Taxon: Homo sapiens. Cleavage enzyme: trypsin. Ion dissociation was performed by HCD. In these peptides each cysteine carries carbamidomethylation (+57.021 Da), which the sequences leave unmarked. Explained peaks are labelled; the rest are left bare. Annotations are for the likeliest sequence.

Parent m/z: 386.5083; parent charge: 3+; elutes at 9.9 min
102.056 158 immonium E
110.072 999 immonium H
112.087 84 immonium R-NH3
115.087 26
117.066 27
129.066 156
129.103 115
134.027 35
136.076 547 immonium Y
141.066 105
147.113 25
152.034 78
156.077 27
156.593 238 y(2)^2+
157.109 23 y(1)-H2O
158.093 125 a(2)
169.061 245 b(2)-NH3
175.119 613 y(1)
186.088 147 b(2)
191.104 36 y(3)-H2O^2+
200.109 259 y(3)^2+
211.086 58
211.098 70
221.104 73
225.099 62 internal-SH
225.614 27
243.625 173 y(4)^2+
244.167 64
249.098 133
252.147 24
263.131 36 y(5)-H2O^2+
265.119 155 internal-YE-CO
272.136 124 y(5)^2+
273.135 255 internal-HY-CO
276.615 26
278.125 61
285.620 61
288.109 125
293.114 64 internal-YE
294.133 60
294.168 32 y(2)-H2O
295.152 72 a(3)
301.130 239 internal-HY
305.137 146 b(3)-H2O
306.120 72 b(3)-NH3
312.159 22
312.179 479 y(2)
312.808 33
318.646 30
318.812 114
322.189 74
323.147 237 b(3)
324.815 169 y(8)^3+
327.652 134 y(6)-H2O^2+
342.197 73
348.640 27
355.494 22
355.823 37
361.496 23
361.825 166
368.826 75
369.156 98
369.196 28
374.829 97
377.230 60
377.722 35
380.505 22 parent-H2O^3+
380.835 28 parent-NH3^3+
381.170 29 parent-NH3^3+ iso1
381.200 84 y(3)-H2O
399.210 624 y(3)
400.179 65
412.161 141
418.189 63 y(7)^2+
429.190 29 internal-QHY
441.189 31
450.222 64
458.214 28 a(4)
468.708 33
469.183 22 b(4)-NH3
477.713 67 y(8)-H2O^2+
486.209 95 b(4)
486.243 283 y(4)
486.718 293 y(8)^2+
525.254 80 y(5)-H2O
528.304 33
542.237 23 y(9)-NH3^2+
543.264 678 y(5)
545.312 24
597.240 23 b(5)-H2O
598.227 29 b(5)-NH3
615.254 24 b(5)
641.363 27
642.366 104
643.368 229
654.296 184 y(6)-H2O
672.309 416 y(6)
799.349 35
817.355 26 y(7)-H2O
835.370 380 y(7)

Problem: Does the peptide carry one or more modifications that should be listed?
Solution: No, none to report.

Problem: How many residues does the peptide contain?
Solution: The peptide has 10 residues.

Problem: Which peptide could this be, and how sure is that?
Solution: GQHYEGSSHR [firm]